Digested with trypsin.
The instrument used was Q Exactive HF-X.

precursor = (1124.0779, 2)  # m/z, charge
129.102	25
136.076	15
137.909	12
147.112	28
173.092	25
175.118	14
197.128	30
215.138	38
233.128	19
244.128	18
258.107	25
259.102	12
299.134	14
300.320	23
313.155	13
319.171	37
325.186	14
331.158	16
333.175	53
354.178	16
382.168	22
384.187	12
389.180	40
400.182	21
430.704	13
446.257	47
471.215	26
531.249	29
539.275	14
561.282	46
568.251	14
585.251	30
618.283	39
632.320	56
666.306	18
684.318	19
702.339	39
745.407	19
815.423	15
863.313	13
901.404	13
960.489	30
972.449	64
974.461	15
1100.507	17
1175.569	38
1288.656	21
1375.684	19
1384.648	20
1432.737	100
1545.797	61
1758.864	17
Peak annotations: {"y14": 1432.737, "y15": 1545.797, "y6": 632.320, "y3": 333.175, "y4": 446.257, "y5": 561.282, "b9": 702.339, "y11": 1175.569, "b8-H2O": 585.251, "y9": 960.489, "y1": 147.112, "b6-H2O": 471.215, "b2": 173.092, "y1-H2O": 129.102, "b5-H2O": 400.182, "y12": 1288.656, "y7": 745.407, "y13": 1375.684, "b9-H2O": 684.318, "b3": 244.128, "b4": 331.158, "b10": 815.423, "b4-H2O": 313.155}
Suggested sequence: TAASSAGGVIGSLSQSQLADIGEK
Estimated confidence: almost certain, 99%
Close rivals: none found
PTMs: none | Calculated monoisotopic mass: 2246.1390 Da | Error: +1.0 ppm | Intensity explained: 55% | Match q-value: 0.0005 | Measured neutral mass: 2246.141 Da | Residues the ladder does not order: T1-A2, S5-V9, S14-Q15, S16-Q17, G22-E23